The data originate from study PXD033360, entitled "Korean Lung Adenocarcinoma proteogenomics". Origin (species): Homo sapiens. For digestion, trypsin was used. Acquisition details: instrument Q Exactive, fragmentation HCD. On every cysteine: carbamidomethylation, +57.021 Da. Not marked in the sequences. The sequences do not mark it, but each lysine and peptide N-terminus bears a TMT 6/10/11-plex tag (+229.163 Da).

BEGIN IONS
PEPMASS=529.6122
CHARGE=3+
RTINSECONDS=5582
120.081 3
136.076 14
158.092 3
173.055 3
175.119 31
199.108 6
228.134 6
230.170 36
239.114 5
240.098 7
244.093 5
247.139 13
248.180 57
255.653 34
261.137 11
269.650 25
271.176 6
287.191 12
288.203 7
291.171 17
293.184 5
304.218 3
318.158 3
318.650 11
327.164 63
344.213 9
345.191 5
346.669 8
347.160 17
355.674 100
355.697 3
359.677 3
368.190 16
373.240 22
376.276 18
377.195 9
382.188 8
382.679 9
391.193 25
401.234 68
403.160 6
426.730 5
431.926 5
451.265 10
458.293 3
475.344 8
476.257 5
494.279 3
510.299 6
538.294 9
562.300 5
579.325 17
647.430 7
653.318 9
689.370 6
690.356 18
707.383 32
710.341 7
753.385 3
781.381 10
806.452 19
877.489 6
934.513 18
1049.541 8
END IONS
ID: GNHDGAVQQYIR
ID confidence: 99%
PTMs: only the fixed ones
Molecular formula: C65[13C]4H108N21[15N]O21
Monoisotopic mass: 1585.8164 Da
Share of listed intensity explained: 72%
Cleavages seen: 11 of 11
Protein: Vacuolar protein sorting-associated protein 11 homolog (VPS11, Q9H270)
Residues: 402-413
Organism: Homo sapiens
Neutral mass: 1585.815 Da
Interpreted peaks: 355.67 b5 2+, 401.23 b2, 327.16 b4 2+, 230.17 whole tag, 707.38 y5, 175.12 y1, 391.19 b6 2+, 269.65 b3 2+, 373.24 a2, 806.45 y6, 934.51 y8, 690.36 y5-NH3, 347.16 b5-NH3 2+, 579.33 y4, 136.08 Y immonium, 287.19 b1, 261.14 b3-NH3 2+, 318.65 b4-NH3 2+, 451.27 y3, 781.38 b6, 538.29 b3, 382.68 b6-NH3 2+, 653.32 b4, 1049.54 y9, 346.67 b5-H2O 2+, 382.19 b6-H2O 2+, 710.34 b5, 288.20 y2, 510.30 a3, 228.13 internal VQ, 877.49 y7, 271.18 y2-NH3, 562.30 y4-NH3, 244.09 internal DGA, 318.16 b4-H2O 2+, 158.09 y1-NH3, 753.39 a6, 173.06 internal DG